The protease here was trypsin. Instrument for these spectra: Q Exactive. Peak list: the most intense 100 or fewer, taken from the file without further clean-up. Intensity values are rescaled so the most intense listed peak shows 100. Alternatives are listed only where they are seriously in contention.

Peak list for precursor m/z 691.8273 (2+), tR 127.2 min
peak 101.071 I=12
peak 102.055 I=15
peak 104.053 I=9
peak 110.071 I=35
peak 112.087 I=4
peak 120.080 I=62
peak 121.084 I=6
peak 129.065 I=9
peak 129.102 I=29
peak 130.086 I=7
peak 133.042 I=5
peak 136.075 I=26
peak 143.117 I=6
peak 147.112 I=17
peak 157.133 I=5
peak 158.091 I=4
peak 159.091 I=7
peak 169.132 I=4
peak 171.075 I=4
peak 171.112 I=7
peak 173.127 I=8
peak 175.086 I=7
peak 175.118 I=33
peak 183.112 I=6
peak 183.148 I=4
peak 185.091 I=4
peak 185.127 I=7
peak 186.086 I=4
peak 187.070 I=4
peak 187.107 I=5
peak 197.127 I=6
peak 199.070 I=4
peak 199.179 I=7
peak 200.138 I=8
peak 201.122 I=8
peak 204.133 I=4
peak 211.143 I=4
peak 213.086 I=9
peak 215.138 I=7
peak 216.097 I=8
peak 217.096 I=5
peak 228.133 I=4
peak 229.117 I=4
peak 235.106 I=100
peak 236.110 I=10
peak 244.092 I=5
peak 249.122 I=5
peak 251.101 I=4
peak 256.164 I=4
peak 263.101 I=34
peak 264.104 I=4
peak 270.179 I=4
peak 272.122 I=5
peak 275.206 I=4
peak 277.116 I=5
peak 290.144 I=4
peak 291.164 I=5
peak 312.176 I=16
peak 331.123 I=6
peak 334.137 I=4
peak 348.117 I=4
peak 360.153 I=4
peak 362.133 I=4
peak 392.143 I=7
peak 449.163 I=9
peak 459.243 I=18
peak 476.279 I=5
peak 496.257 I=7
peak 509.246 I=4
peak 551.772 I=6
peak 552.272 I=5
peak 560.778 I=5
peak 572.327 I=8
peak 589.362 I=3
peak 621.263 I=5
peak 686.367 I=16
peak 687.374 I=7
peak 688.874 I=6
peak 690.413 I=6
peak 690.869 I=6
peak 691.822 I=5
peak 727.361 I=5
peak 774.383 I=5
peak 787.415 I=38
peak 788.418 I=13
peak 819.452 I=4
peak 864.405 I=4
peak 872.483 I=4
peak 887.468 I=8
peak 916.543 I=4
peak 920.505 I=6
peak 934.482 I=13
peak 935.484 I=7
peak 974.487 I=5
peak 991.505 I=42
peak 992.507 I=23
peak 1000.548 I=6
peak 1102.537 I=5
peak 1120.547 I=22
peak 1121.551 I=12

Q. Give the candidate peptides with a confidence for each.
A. DFEGFTNLFHR [99%]

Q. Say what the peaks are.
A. 175.12 = y1 +R, 312.18 = y2 +H, 459.24 = y3 +F, 572.33 = y4 +L, 686.37 = y5 +N, 787.42 = y6 +T, 934.48 = y7 +F, 991.51 = y8 +G, 496.26 = y8²⁺, 1120.55 = y9 +E, 560.78 = y9²⁺, 263.10 = b2 +DF, 392.14 = b3 +E, 449.16 = b4 +G, 158.09 = y1-NH3, 974.49 = y8-NH3, 1102.54 = y9-H2O, 551.77 = y9-H2O²⁺, 235.11 = a2, 691.82 = precursor²⁺, 187.07 = internal EG, 200.14 = internal NL-CO, 216.10 = internal TN, 228.13 = internal NL, 249.12 = internal FT, 277.12 = internal FE, 334.14 = internal FEG, 102.06 = immonium E, 110.07 = immonium H, 112.09 = immonium R-NH3, 120.08 = immonium F, 121.08 = immonium F isotope, 236.11 = a2 isotope, 264.10 = b2 isotope, 552.27 = y9-H2O²⁺ isotope, 687.37 = y5 isotope, 788.42 = y6 isotope, 935.48 = y7 isotope, 992.51 = y8 isotope, 1121.55 = y9 isotope